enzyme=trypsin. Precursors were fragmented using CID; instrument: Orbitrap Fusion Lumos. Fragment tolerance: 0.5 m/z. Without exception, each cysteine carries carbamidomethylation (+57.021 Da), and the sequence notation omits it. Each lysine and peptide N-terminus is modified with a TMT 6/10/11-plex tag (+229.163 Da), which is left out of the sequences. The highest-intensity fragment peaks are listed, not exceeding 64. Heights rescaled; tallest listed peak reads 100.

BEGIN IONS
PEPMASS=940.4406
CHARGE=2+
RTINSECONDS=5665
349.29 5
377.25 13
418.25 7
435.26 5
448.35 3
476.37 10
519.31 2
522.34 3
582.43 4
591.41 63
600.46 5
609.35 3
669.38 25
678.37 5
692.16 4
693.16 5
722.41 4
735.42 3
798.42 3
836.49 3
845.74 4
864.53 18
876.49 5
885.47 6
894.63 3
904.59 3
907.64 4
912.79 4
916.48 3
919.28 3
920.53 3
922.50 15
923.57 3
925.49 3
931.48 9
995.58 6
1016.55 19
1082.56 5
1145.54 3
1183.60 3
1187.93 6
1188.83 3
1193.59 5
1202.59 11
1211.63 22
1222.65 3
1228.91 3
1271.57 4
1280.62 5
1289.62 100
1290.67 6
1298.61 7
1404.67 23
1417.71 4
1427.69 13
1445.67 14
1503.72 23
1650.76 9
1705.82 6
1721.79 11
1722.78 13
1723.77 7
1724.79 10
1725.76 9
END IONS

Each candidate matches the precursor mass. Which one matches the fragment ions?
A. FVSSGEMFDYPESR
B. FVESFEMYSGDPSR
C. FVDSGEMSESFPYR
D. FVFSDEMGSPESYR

C; FVDSGEMSESFPYR.

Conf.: 99%
Peak labels: 1289.62 y11; 591.41 b3; 669.38 y5; 1404.67 y12; 1503.72 y13; 1211.63 b9; 1016.55 y8; 864.53 b6; 1445.67 b11; 1427.69 b11-H2O; 377.25 b1; 1202.59 y10; 476.37 b2; 931.48 p-H2O(2+); 1298.61 b10; 418.25 y3-NH3; 1290.67 y11 13C; 885.47 y7; 995.58 b7; 1705.82 b13; 1280.62 b10-H2O; 349.29 a1; 1193.59 b9-H2O; 435.26 y3; 1082.56 b8; 678.37 b4; 582.43 y4; 1271.57 y11-H2O; 1417.71 a11; 836.49 a6; 1183.60 a9; 448.35 a2; 798.42 y6; 1145.54 y9; 735.42 b5